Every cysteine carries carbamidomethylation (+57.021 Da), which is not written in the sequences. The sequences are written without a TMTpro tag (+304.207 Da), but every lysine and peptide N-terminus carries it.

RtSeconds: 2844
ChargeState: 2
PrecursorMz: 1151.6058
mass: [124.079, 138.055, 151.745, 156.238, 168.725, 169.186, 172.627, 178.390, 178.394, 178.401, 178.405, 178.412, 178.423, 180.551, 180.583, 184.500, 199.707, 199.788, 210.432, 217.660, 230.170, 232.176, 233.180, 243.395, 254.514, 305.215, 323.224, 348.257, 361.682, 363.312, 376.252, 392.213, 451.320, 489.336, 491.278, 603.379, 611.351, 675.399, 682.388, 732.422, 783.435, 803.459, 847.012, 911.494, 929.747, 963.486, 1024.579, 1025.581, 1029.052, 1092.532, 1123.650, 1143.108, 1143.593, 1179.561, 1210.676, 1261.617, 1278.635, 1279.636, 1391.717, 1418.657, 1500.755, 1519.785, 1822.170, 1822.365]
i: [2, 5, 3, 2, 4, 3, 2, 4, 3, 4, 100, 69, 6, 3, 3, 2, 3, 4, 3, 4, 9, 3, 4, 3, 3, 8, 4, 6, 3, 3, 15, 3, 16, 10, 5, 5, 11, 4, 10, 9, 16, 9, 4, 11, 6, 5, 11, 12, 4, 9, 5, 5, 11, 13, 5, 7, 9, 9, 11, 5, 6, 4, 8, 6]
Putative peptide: ALNEACESVIQTACK (99%)
Modified residues: only the fixed ones
Elemental formula: C84[13C]14H166N22[15N]4O32S2
Precursor error: +0.7 ppm
Intensity explained: 41%
Bond coverage: 14 of 14
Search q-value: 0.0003
Source protein: Golgi apparatus protein 1 (GLG1, Q92896)
Position in protein: 502-516
Taxon: Homo sapiens
Order not shown by the fragments: none
Fragment ions: [(783.435, "y_4+"), (451.320, "y_1+"), (376.252, "b_1+"), (1179.561, "b_8+"), (1025.581, "y_6+ isotope"), (611.351, "y_2+"), (1391.717, "b_10+"), (1024.579, "y_6+"), (911.494, "y_5+"), (682.388, "y_3+"), (489.336, "b_2+"), (1279.636, "b_9+ isotope"), (1278.635, "b_9+"), (732.422, "b_4+"), (803.459, "b_5+"), (1092.532, "b_7+"), (305.215, "intact tag"), (1261.617, "b_9-NH3+"), (348.257, "a_1+"), (603.379, "b_3+"), (963.486, "b_6+"), (1123.650, "y_7+"), (1210.676, "y_8+"), (1519.785, "b_11+")]

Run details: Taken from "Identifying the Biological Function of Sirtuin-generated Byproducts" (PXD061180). Sample origin: Homo sapiens. Recorded for this sample: strain: HCT116; material: cell lysate; extract: soluble fraction after 48-58 °C heat gradient; multiplexed treatments: water control, O-acetyl-ADP-ribose, ADP-ribose, nicotinamide, NAD, AMP (1 mM each). Digestion: trypsin. Tandem mass spectra were obtained on Orbitrap Fusion Lumos by means of HCD fragmentation.